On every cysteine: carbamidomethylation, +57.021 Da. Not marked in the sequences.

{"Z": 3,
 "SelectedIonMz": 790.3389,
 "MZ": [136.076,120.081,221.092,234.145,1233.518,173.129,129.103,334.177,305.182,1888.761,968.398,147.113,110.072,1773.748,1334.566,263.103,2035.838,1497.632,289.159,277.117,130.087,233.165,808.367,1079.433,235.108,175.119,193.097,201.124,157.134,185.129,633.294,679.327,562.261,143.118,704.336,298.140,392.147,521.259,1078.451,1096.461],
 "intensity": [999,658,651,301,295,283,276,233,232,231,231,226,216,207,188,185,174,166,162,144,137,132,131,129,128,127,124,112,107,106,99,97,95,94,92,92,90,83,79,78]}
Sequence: YGLFDFEYTHQCQ[+0.9840]GTSEASK, probability 99%
Theoretical neutral mass: 2367.9954 Da
Error: -0.2 ppm
Share of listed intensity explained: 82%
Cleavages seen: 15 of 19
Observed mass: 2367.995 Da
Fragment matches: y1 = 147.113 | y2 = 234.145 | y3 = 305.182 | y5 = 521.259 | y7 = 679.327 | y8 = 808.367 | y9 = 968.398 | y10 = 1096.461 | y11 = 1233.518 | y12 = 1334.566 | y13 = 1497.632 | y15 = 1773.748 | y16 = 1888.761 | y17 = 2035.838 | b2 = 221.092 | b3 = 334.177 | y1-H2O = 129.103 | y1-NH3 = 130.087 | y10-H2O = 1078.451 | y10-NH3 = 1079.433 | a2 = 193.097 | int. FD-CO = 235.108 | int. FD = 263.103 | int. FE = 277.117 | int. DFE = 392.147 | immonium H = 110.072 | immonium F = 120.081 | immonium Y = 136.076

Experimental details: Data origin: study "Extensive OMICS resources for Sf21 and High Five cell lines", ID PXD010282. Species listed for the study: Spodoptera frugiperda and Trichoplusia ni. Sample details: strain: Sf21; material: cells; extract: tryptic peptides, high pH reversed-phase prefractionated; method: MaxQuant Andromeda peak list, HCD FTMS. The peptides come from proteins digested with trypsin. Note that fragments of known charge are reported as if singly charged.